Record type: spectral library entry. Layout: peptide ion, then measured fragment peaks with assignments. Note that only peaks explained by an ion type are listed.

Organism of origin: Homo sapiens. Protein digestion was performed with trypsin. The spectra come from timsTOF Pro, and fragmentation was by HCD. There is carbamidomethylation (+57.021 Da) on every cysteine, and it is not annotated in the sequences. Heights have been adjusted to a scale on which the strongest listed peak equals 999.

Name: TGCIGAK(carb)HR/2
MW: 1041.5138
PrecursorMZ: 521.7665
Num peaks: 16
131.082 121 a2+
133.043 995 Imm-C(cam)
159.077 209 b2+
175.119 334 y1+
218.061 197 int GC
291.116 85 a3+
312.180 134 y2+
319.108 684 b3+
442.731 91 y7++
483.283 143 y3+
554.321 108 y4+
594.313 367 y5-NH3+
611.339 999 y5+
707.398 90 y6-NH3+
724.423 371 y6+
884.456 99 y7+
How sure: 0.90